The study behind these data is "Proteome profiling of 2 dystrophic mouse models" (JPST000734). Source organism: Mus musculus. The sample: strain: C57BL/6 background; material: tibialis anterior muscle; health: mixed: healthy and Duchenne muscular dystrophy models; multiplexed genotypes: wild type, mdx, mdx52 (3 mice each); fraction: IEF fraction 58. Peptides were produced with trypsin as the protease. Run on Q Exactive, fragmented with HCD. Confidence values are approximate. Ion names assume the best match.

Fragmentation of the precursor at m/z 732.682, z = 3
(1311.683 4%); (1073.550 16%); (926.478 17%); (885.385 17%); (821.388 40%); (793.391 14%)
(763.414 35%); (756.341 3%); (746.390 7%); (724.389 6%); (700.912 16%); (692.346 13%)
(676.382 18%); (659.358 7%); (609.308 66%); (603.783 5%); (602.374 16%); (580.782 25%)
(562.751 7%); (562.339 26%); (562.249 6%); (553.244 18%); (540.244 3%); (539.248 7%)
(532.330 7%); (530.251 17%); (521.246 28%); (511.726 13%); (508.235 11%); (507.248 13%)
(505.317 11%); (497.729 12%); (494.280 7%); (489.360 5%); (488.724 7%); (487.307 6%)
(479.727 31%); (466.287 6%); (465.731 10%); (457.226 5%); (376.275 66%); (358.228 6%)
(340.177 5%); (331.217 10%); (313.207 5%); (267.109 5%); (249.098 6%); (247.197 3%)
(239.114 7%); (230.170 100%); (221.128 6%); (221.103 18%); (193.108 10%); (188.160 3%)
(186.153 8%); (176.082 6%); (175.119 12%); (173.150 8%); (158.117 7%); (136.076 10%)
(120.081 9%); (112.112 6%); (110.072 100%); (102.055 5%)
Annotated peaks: 376.275 y1 +K[+229.1629], 505.317 y2 +E, 562.339 y3 +G, 676.382 y4 +N, 763.414 y5 +S, 926.478 y6 +Y, 1073.550 y7 +F, 331.217 b1 +[+229.1629]-T, 494.280 b2 +Y, 609.308 b3 +D, 756.341 b4 +M[+15.9949], 885.385 b5 +E, 511.726 b6 2+ +H, 562.249 b7 2+ +T, 487.307 y2-H2O, 659.358 y4-NH3, 746.390 y5-NH3, 692.346 b4-CH4SO, 821.388 b5-CH4SO, 553.244 b7-H2O 2+, 466.287 a2, 221.103 int HT-H2O, 239.114 int HT, 249.098 int EH-H2O, 267.109 int EH, 102.055 imm(E), 110.072 imm(H), 120.081 imm(F), 136.076 imm(Y), 230.170 whole tag, 562.751 b7 2+ 13C
Top candidate: [+229.1629]-TYDM[+15.9949]EHTFYSNGEK[+229.1629]
Confidence: high, 99%
PTMs: a TMT 6/10/11-plex tag on the N-terminus, oxidation on M4 and a TMT 6/10/11-plex tag on K14; Share of listed intensity explained: 67%; Source protein: Tenomodulin (Tnmd, Q9EP64); Location: 61-74; Precursor neutral mass: 2195.024 Da; Stretches of unproven order: none